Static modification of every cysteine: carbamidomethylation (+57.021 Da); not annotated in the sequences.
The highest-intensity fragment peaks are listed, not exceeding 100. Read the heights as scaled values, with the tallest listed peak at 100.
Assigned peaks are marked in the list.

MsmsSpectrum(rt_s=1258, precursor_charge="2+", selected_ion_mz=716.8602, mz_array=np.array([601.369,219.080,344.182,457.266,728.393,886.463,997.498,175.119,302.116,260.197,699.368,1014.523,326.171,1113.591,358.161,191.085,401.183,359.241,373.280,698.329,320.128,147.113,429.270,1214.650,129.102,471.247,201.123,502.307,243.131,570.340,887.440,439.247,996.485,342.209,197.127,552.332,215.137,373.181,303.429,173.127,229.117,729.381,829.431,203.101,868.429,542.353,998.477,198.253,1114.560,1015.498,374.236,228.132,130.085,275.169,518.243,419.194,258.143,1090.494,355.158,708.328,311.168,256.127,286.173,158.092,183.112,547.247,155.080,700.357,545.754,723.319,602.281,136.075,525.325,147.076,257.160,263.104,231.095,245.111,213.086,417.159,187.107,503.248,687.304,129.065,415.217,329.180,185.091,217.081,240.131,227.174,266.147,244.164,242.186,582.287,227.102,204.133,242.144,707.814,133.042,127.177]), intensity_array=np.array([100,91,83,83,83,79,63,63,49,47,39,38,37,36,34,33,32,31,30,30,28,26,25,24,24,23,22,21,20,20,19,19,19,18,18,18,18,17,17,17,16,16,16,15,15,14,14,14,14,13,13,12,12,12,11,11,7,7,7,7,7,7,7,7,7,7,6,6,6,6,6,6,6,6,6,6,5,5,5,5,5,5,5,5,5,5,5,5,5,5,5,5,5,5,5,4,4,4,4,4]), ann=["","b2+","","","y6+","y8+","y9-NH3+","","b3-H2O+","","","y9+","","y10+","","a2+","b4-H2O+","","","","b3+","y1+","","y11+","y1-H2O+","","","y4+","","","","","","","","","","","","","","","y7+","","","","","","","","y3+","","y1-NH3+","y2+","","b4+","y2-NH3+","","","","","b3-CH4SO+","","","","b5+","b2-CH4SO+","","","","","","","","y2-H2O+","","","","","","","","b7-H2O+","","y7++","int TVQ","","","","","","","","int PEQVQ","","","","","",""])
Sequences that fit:
1. M[+15.9949]ATVQGTPEQVQK (99%)
Chemical formula: C59H101N17O22S
Theoretical neutral mass: 1431.7028 Da
Mass error: +2.1 ppm
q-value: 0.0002
Species: Stylophora pistillata
Precursor neutral mass: 1431.706 Da

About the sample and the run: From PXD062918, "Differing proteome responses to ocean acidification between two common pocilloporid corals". The sample derives from Stylophora pistillata. Conditions of this sample: material: whole body tissue; treatment: seawater pCO2 ~480 ppm (control); time: 62 days; medium: seawater at 28 C; method: Q Exactive HF, label-free. The digestion used trypsin. The spectra were recorded with HCD fragmentation.